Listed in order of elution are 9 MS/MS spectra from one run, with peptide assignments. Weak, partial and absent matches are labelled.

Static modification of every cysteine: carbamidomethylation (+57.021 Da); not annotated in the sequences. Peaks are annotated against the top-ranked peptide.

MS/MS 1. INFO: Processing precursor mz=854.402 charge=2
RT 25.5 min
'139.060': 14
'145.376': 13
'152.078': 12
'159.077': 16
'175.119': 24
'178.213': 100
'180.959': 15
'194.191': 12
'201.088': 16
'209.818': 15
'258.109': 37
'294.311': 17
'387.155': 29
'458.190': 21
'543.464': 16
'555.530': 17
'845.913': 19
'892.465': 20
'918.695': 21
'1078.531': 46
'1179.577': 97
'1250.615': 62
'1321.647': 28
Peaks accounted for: y1 +R at 175.119; y8 at 892.465; y10 +GE at 1078.531; y11 +T at 1179.577; y12 +A at 1250.615; y13 +A at 1321.647; b3 +DAA at 258.109; b4 +E at 387.155; b5 +A at 458.190; a2 at 159.077; int. AE at 201.088
First choice: DAAEAATGECTATVGKR (good)
Modifications: only the fixed ones; Theoretical neutral mass: 1706.7894 Da

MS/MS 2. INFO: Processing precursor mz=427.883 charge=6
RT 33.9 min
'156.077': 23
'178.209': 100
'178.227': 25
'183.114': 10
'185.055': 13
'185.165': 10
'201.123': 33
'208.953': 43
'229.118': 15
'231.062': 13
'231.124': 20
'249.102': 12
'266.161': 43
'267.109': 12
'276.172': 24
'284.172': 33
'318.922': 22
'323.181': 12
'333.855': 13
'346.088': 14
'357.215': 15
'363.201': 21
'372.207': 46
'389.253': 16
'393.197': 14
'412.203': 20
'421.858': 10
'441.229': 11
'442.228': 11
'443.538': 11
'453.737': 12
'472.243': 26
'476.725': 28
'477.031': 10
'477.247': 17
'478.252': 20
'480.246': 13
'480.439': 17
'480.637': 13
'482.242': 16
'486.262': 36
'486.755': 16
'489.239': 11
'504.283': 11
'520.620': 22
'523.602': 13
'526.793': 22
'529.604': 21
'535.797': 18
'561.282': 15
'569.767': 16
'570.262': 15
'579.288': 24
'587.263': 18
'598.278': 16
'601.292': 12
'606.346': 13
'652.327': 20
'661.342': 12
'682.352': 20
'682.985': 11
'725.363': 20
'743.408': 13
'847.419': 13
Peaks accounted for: y2 +HK at 284.172; y5 +GHK at 606.346; y6 +H at 743.408; y6(2+) at 372.207; y8(2+) +LD at 486.262; y9(2+) +V at 535.797; y12(2+) +GGH at 661.342; y12(3+) at 441.229; y13(2+) +Q at 725.363; y14(3+) +H at 529.604; b2 +FK at 276.172; b3 +L at 389.253; b4 +D at 504.283; b7 +DDL at 847.419; y2-H2O at 266.161; y9-H2O(2+) at 526.793; b5-H2O at 601.292; int. GHK at 323.181; int. DDD at 346.088; int. KLD at 357.215; int. KLDD at 472.243
First choice: FKLDDDLEHQGGHVLDHGHKHK (firm)
Modifications: none; Theoretical neutral mass: 2561.2524 Da

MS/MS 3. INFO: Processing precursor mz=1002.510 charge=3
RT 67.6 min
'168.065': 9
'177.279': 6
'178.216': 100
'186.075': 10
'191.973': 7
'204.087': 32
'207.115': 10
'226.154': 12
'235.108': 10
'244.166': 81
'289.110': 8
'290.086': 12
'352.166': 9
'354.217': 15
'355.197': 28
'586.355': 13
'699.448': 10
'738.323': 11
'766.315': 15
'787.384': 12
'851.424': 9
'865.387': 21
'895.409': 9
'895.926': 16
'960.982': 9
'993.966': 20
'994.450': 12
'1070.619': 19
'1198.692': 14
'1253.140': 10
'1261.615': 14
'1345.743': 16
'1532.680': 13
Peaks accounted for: y2 +PK at 244.166; y5 +TIQ at 586.355; y6 +L at 699.448; y10 at 1070.619; y11 +Q at 1198.692; y12 +F at 1345.743; b2 +FS at 235.108; b7 at 766.315; b8 +V at 865.387; b14 at 1532.680; y2-H2O at 226.154; y3-NH3 at 355.197; b16-H2O(2+) at 895.409; a2 at 207.115; a7 at 738.323
First choice: FSYSSGHVHLSSENKFQNSAVLTIQPK (good)
Modifications: none; Theoretical neutral mass: 3004.5043 Da

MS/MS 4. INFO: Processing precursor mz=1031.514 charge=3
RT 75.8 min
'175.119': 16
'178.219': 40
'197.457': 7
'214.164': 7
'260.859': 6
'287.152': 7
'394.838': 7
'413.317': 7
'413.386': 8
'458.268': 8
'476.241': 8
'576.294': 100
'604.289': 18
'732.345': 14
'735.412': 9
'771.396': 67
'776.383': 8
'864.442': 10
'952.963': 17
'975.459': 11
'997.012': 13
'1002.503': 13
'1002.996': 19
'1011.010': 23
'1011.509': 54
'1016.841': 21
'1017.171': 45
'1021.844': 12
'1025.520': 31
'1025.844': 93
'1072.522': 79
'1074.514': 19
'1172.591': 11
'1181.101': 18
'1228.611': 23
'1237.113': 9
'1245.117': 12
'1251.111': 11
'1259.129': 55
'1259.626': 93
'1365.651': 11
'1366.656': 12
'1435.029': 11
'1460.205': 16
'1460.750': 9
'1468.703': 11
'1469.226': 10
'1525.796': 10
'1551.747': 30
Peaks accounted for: y1 +R at 175.119; y6 at 576.294; y10 at 975.459; y11 +P at 1072.522; y13 +GV at 1228.611; y15 +WH at 1551.747; y15(2+) at 776.383; y22(2+) at 1181.101; y23(2+) +Q at 1245.117; b6 at 604.289; b7 +Q at 732.345; b14(2+) at 771.396; b15(2+) +W at 864.442; b18(2+) +HGV at 1011.010; b23(2+) at 1259.129; y19-H2O(2+) at 1002.996; y22-NH3(2+) at 1172.591; b17-NH3(2+) at 952.963; b18-NH3(2+) at 1002.503; prec-H2O(3+) at 1025.520; prec-NH3(3+) at 1025.844; b18(2+)+i at 1011.509; b23(2+)+i at 1259.626
First choice: TSAGMRQPQLISRDWHGVPGQVDAAMAGR (good)
Modifications: none; Theoretical neutral mass: 3091.5192 Da

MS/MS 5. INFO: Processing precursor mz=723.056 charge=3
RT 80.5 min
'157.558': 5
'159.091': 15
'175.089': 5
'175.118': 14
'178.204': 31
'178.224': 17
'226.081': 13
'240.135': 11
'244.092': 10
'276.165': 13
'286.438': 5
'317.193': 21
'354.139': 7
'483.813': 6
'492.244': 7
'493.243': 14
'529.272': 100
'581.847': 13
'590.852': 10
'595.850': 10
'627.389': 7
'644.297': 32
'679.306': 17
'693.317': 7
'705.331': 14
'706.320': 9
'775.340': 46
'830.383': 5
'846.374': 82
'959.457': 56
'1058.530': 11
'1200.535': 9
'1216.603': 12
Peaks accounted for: y1 +R at 175.118; y3 +AA at 317.193; y5 +PD at 529.272; y6 +D at 644.297; y7 +M at 775.340; y8 +A at 846.374; y9 +L at 959.457; y10 +V at 1058.530; y12 +GT at 1216.603; b2 +EN at 244.092; b2-H2O at 226.081; b3-H2O at 354.139; b11-H2O(2+) at 595.850
First choice: ENQKKPLIGTVLAMDPDAAR (firm)
Modifications: none; Theoretical neutral mass: 2166.1467 Da

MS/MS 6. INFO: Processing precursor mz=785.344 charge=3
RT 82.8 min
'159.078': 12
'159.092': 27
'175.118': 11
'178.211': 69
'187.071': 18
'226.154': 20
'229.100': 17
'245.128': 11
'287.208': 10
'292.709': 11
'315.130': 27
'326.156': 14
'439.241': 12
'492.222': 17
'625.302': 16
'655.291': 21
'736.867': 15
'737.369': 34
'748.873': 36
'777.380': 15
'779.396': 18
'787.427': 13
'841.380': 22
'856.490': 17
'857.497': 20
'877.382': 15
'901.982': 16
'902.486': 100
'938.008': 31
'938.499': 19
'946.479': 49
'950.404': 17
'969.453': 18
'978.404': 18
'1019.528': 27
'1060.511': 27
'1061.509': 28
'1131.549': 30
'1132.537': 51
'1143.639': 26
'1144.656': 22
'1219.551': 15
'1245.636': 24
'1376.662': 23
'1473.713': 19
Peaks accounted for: y4 at 492.222; y5 +Y at 655.291; y7 +SV at 841.380; y8 +Q at 969.453; y9 +Y at 1132.537; y11 +PF at 1376.662; b8 at 978.404; a8 at 950.404; imm. W at 159.092
First choice: AWRDCGMTPFYQSVYGQCK (good)
Modifications: only the fixed ones; Theoretical neutral mass: 2353.0078 Da

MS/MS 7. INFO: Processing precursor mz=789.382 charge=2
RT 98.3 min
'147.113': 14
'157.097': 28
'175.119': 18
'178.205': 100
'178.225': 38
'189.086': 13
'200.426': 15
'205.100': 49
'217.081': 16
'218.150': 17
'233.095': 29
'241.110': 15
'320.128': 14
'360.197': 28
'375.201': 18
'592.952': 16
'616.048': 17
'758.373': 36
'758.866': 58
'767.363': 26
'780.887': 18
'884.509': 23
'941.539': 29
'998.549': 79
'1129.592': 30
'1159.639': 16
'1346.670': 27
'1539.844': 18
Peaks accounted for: y1 +K at 147.113; y2 +A at 218.150; y8 at 884.509; y9 +G at 941.539; y10 +G at 998.549; y11 +M at 1129.592; b2 +TM at 233.095; b3 +S at 320.128; a2 at 205.100
First choice: TMSEMGGPVEDLIAK (firm)
Modifications: none; Theoretical neutral mass: 1576.7477 Da

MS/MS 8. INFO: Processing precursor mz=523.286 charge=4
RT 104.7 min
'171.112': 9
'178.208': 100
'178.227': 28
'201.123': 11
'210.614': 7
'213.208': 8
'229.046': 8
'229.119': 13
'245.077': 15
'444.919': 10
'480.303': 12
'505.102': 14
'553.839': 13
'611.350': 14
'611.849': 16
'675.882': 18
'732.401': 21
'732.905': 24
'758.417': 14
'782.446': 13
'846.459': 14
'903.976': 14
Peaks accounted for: y8(2+) at 480.303; y9(2+) +F at 553.839; y10(2+) +D at 611.350; y12(2+) +NQ at 732.401; y14(2+) +EV at 846.459; y15(2+) +D at 903.976; b2 +GL at 171.112; y10(2+)+i at 611.849; y12(2+)+i at 732.905
First choice: GLIDEVNQDFTSRINKLK (good)
Modifications: none; Theoretical neutral mass: 2089.1168 Da

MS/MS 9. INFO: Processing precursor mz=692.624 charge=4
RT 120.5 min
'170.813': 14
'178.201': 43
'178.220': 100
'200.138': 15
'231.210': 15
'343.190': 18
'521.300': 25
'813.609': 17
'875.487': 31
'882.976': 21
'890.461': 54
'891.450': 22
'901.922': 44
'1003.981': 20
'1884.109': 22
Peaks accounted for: y8 at 890.461; b4 at 521.300; b15(2+) at 882.976
First choice: NRHLPSETVDFLKNILTSNNIDVK (tentative)

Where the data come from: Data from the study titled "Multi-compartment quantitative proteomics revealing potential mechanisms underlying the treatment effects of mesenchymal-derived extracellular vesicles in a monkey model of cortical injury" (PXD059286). Taxonomy: Macaca mulatta. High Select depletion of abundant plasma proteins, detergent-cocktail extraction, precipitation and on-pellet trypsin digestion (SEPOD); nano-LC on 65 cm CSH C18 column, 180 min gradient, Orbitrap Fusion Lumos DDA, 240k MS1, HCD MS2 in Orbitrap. Sample conditions: material: depleted plasma; health: cortical injury of primary motor cortex; time: 14 days after injury (before second infusion). Proteolysis: trypsin. Recorded with HCD fragmentation (instrument: Orbitrap Fusion Lumos).